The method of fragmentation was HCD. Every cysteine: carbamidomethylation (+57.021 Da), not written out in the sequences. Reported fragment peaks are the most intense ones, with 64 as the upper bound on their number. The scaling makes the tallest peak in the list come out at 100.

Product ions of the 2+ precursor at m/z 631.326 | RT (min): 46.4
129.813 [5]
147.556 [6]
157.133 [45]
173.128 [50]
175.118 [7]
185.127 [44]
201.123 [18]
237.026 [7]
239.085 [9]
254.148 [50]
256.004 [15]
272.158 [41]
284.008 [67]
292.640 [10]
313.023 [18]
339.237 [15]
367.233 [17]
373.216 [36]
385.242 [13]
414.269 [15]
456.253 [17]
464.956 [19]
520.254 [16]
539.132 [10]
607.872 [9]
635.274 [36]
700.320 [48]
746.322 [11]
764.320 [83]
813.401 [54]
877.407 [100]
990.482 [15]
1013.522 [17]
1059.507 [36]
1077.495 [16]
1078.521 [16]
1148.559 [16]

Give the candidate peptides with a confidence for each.
LASLLEDM[Oxidation]PTR - near certain

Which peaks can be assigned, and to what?
y1 at 175.118, y3 at 373.216, y4 at 520.254, y5 at 635.274, y6 at 764.320, y7 at 877.407, y8 at 990.482, y10 at 1148.559, b2 at 185.127, b3 at 272.158, b4 at 385.242, y4-64 at 456.253, y6-64 at 700.320, y6-18 at 746.322, y7-64 at 813.401, y9-64 at 1013.522, y9-18 at 1059.507, b3-18 at 254.148, b4-18 at 367.233, a2 at 157.133, SL-28 internal at 173.128, SL internal at 201.123

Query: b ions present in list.
b2, b3 and b4.

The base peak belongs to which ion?
The peak at m/z 877.407 comes from y7, that is, the last 7 residues (LEDMPTR), charge 1+.